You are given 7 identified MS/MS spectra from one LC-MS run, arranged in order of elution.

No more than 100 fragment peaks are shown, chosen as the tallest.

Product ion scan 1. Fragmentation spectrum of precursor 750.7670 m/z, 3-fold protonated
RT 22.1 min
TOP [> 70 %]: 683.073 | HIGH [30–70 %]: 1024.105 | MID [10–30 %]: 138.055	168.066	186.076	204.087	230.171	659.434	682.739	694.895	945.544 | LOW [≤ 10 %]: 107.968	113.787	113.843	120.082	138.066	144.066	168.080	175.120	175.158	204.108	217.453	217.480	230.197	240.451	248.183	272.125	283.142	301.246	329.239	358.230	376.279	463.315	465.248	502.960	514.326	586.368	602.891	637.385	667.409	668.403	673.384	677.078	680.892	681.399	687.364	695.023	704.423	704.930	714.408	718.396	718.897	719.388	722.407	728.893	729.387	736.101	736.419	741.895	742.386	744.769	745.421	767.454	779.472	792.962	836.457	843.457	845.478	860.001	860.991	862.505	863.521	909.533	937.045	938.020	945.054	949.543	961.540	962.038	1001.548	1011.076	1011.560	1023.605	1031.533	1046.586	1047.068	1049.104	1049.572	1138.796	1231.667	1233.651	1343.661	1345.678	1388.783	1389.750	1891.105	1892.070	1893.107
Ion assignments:
  376.279 y1
  463.315 y2
  659.434 y4
  602.891 y7++
  667.409 y8++
  767.454 y10++
  860.001 y12++
  329.239 b1
  514.326 b3
  714.408 b5
  843.457 b6
  1031.533 b8
  1388.783 b9
  694.895 b9++
  792.962 b11++
  836.457 b12++
  301.246 a1
  138.055 HexNAc fragment
  144.066 HexNAc fragment
  168.066 HexNAc-2H2O
  186.076 HexNAc-H2O
  204.087 HexNAc
  683.073 Y0+++
  1024.105 Y0++
  230.171 whole tag
Proposed sequence: (tmt)-VGQAEESTK(tmt)PVSK(tmt) with O-linked sugar of composition HexNAc1 (+203.079 Da); the site is not settled
P(correct): 0.90
Precursor neutral mass: 2249.279 Da

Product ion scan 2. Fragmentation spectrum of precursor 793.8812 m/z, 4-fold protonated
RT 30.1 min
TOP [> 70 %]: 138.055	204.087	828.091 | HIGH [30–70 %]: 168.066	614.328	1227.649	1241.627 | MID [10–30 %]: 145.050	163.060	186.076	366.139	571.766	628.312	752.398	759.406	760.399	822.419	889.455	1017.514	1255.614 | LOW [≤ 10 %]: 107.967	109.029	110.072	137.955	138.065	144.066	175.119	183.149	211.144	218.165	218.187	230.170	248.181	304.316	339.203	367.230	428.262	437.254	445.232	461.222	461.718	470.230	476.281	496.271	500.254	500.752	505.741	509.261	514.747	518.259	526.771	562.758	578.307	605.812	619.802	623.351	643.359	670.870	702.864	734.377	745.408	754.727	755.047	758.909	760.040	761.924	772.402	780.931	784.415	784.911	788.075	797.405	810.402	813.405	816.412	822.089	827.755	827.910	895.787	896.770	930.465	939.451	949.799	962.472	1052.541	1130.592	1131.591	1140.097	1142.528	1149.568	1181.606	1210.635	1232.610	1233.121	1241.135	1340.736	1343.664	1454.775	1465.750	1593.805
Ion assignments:
  175.119 y1
  476.281 y4
  623.351 y5
  752.398 y6
  889.455 y7
  445.232 y7++
  1017.514 y8
  509.261 y8++
  1130.592 y9
  1227.649 y10
  614.328 y10++
  1340.736 y11
  670.870 y11++
  1454.775 y12
  367.230 b1
  496.271 b2
  939.451 b6
  470.230 b6++
  1052.541 b7
  526.771 b7++
  734.377 y6-H2O
  500.254 y8-H2O++
  500.752 y8-NH3++
  1210.635 y10-NH3
  605.812 y10-NH3++
  461.222 b6-H2O++
  461.718 b6-NH3++
  518.259 b7-NH3++
  138.055 HexNAc fragment
  144.066 HexNAc fragment
  168.066 HexNAc-2H2O
  186.076 HexNAc-H2O
  204.087 HexNAc
  366.139 HexHexNAc
  760.399 Y0+++
  828.091 Y1+++
  895.787 Y2+++
  949.799 Y3+++
  1140.097 Y0++
  1241.627 Y1++
  183.149 int. LP-CO
  211.144 int. LP
  339.203 int. PIQ
  110.072 imm(H)
  230.170 whole tag
  1131.591 y9 13C
Proposed sequence: (tmt)-HEN(HexNAc2Hex3)NTNLPIQHEFSLTR with an M+1 precursor
P(correct): 0.90
Source protein: Thy-1 membrane glycoprotein (Thy1, P01830)
Precursor neutral mass: 3171.496 Da (M+1 peak)

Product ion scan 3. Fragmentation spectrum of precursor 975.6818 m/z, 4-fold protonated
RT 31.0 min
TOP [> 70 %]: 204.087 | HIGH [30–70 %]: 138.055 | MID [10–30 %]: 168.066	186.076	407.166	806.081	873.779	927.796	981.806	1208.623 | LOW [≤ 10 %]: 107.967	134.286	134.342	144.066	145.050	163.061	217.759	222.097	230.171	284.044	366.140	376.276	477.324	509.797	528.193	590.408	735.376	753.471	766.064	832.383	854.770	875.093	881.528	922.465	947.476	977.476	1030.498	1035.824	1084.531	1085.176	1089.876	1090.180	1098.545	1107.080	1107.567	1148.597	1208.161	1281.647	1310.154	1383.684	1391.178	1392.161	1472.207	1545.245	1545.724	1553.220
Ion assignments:
  376.276 y1
  477.324 y2
  590.408 y3
  753.471 y4
  881.528 y5
  509.797 y6++
  735.376 y9++
  138.055 HexNAc fragment
  144.066 HexNAc fragment
  168.066 HexNAc-2H2O
  186.076 HexNAc-H2O
  204.087 HexNAc
  366.140 HexHexNAc
  528.193 Hex2HexNAc
  806.081 Y1+++
  854.770 Y1+Fuc+++
  873.779 Y2+++
  922.465 Y2+Fuc+++
  927.796 Y3+++
  981.806 Y4+++
  1035.824 Y5+++
  1107.080 Y0++
  1208.623 Y1++
  1281.647 Y1+Fuc++
  1310.154 Y2++
  1391.178 Y3++
  1472.207 Y4++
  230.171 whole tag
Proposed sequence: (tmt)-GN(HexNAc2Hex7Fuc1)ITEYQC(cam)HQYITK(tmt)
P(correct): 0.90
Source protein: Golgi apparatus protein 1 (Glg1, Q62638)
Precursor neutral mass: 3898.698 Da

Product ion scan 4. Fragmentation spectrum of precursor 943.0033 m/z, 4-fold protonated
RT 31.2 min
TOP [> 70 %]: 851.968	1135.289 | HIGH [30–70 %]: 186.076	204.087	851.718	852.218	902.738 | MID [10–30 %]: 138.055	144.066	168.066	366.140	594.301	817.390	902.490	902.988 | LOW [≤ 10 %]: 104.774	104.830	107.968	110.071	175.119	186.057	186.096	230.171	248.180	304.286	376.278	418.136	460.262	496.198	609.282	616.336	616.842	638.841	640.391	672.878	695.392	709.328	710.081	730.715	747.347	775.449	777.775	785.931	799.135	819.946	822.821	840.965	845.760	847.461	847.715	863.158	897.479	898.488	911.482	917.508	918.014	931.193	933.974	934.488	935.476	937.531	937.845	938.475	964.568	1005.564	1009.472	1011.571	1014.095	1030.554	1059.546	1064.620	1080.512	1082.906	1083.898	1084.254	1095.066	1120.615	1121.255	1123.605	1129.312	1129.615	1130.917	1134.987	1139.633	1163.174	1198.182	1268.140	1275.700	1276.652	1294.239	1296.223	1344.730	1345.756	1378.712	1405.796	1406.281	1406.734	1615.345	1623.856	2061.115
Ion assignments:
  175.119 y1
  594.301 y5
  709.328 y6
  1009.472 y9
  1080.512 y10
  917.508 y15++
  1030.554 y17++
  1294.239 y20++
  863.158 y20+++
  460.262 b2
  817.390 b5
  616.336 b7++
  672.878 b8++
  785.931 b10++
  964.568 b11++
  1014.095 b12++
  1064.620 b13++
  710.081 b13+++
  775.449 b15+++
  799.135 b16+++
  822.821 b17+++
  1405.796 b20++
  937.531 b20+++
  1005.564 b22+++
  138.055 HexNAc fragment
  144.066 HexNAc fragment
  168.066 HexNAc-2H2O
  186.076 HexNAc-H2O
  204.087 HexNAc
  366.140 HexHexNAc
  851.718 Y0++++
  902.490 Y1++++
  1135.289 Y0+++
  230.171 whole tag
  616.842 b7++ 13C
  851.968 Y0++++ 13C
  852.218 Y0++++ 13C2
  902.738 Y1++++ 13C
  902.988 Y1++++ 13C2
  918.014 y15++ 13C
Proposed sequence: (tmt)-TENQDGK(tmt)IPEK(tmt)VTPVAATQDGFTNR with O-linked sugar of composition HexNAc1Hex1 (+365.132 Da) (unlocalised)
P(correct): 0.90
Precursor neutral mass: 3767.984 Da

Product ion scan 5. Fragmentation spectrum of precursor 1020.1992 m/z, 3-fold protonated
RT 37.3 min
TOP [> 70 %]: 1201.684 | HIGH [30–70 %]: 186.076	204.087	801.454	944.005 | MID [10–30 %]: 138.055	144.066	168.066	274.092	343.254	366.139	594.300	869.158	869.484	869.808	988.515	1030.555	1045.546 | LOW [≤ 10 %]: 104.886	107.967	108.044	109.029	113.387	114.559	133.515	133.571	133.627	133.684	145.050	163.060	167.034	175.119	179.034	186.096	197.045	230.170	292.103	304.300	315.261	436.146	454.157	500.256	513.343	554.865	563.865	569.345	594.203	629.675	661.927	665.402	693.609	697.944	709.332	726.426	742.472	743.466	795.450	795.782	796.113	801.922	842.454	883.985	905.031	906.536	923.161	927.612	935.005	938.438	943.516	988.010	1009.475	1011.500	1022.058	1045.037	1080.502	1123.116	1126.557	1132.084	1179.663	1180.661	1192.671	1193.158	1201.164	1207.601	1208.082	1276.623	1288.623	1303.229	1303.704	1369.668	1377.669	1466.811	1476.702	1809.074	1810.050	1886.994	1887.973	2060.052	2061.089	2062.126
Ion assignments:
  175.119 y1
  594.300 y5
  709.332 y6
  938.438 y8
  1009.475 y9
  1080.502 y10
  1276.623 y12
  1377.669 y13
  1030.555 y17++
  343.254 b1
  569.345 b3
  513.343 b5++
  563.865 b6++
  661.927 b8++
  1809.074 b13
  905.031 b13++
  1022.058 y17-NH3++
  554.865 b6-H2O++
  315.261 a1
  138.055 HexNAc fragment
  144.066 HexNAc fragment
  168.066 HexNAc-2H2O
  186.076 HexNAc-H2O
  204.087 HexNAc
  274.092 NeuAc-H2O
  292.103 NeuAc
  366.139 HexHexNAc
  801.454 Y0+++
  869.158 Y1+++
  1201.684 Y0++
  1303.229 Y1++
  230.170 whole tag
Proposed sequence: (tmt)-IPEK(tmt)VTPVAATQDGFTNR with O-linked sugar of composition HexNAc1Hex1NeuAc1 (+656.228 Da); the site is not settled
P(correct): 0.90
Precursor neutral mass: 3057.576 Da

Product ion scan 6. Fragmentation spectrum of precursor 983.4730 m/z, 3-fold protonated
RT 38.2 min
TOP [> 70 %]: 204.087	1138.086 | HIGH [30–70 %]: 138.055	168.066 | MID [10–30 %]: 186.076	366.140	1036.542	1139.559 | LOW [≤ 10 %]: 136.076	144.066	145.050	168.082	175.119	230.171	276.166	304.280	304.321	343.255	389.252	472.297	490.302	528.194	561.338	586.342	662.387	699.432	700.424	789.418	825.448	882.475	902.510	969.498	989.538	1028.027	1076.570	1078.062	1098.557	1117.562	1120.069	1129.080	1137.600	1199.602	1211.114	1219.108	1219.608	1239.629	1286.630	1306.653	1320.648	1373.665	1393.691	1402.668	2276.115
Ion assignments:
  175.119 y1
  276.166 y2
  389.252 y3
  490.302 y4
  561.338 y5
  662.387 y6
  825.448 y7
  882.475 y8
  969.498 y9
  1098.557 y10
  1199.602 y11
  1286.630 y12
  1373.665 y13
  343.255 b1
  472.297 b2
  586.342 b3
  699.432 b4
  1393.691 b11-NH3
  138.055 HexNAc fragment
  144.066 HexNAc fragment
  168.066 HexNAc-2H2O
  186.076 HexNAc-H2O
  204.087 HexNAc
  366.140 HexHexNAc
  528.194 Hex2HexNAc
  1036.542 Y0++
  1138.086 Y1++
  1211.114 Y1+Fuc++
  1239.629 Y2++
  1320.648 Y3++
  136.076 imm(Y)
  230.171 whole tag
Proposed sequence: (tmt)-LEN(HexNAc2Hex2Fuc1)LSSTESGYTATLTR
P(correct): 0.90
Source protein: Lysosomal alpha-glucosidase (Gaa, Q6P7A9)
Precursor neutral mass: 2947.397 Da

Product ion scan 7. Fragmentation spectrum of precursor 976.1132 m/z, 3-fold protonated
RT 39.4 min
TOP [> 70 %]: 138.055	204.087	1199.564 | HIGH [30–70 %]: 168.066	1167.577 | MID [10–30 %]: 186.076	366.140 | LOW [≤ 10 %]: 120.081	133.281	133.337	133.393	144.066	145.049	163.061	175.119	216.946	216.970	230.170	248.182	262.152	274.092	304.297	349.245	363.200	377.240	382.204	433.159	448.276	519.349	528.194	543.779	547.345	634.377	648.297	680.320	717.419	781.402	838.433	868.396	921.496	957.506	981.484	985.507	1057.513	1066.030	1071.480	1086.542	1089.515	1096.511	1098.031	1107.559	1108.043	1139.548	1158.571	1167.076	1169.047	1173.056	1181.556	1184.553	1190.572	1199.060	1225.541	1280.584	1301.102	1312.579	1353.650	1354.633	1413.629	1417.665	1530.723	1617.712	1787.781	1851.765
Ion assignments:
  175.119 y1
  262.152 y2
  363.200 y3
  377.240 b1
  448.276 b2
  547.345 b3
  634.377 b4
  838.433 b6
  985.507 b7
  1086.542 b8
  1417.665 b11
  1530.723 b12
  648.297 y6-NH3
  717.419 b5-CH4SO
  1353.650 b11-CH4SO
  349.245 a1
  519.349 a3
  957.506 a7
  138.055 HexNAc fragment
  144.066 HexNAc fragment
  168.066 HexNAc-2H2O
  186.076 HexNAc-H2O
  204.087 HexNAc
  366.140 HexHexNAc
  528.194 Hex2HexNAc
  1098.031 Y0++
  1199.564 Y1++
  1301.102 Y2++
  433.159 int. TSED
  120.081 imm(F)
  230.170 whole tag
Proposed sequence: (tmt)-FAVSM(ox)GFTSEDLSTN(HexNAc2Hex2)TSR with an M+1 precursor
P(correct): 0.90
Source protein: N(4)-(Beta-N-acetylglucosaminyl)-L-asparaginase (Aga, P30919)
Precursor neutral mass: 2925.318 Da (M+1 peak)

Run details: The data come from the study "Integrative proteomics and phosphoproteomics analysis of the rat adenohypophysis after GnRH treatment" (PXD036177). The sample was obtained from Rattus norvegicus. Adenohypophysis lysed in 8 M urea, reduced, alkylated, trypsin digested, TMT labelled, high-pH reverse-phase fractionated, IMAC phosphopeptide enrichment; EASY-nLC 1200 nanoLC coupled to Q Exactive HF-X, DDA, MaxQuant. Experimental condition: material: adenohypophysis; multiplexed conditions: negative control and GnRH (gonadorelin) treated. Digestion enzyme: trypsin. Fragmented by HCD.